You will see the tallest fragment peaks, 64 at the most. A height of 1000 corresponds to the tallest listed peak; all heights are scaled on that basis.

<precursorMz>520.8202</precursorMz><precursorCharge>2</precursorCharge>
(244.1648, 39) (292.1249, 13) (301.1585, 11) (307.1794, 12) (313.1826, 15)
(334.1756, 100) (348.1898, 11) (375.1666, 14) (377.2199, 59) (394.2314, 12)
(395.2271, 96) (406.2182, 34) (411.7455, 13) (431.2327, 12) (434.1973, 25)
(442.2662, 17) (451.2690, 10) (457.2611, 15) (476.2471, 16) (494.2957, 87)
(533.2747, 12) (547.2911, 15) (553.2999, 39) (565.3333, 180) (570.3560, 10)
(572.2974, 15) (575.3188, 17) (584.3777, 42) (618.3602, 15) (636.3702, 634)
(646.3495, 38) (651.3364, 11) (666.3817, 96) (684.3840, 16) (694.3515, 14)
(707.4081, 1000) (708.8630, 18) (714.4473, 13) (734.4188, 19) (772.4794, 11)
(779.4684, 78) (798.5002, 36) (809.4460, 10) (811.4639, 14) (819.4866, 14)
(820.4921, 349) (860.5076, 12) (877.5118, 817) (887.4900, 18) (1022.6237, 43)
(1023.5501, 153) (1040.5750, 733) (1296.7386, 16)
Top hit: ELK(+86.04)NLIPK
Posterior probability: 45%
Peaks accounted for: 244.1648 is y2 +PK, 584.3777 is y5 +NLI, 798.5002 is y6 +K(+86.04), 457.2611 is b3 +ELK(+86.04), 684.3840 is b5 +NL, 553.2999 is b4-18, 666.3817 is b5-18, 779.4684 is b6-18

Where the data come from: Taxonomy: Mus musculus. Sample details: material: kidney. Digest: trypsin. Instrument for these spectra: timsTOF Pro. Peaks come from MaxQuant's processed lists, in which most multiply charged fragments are given as 1+.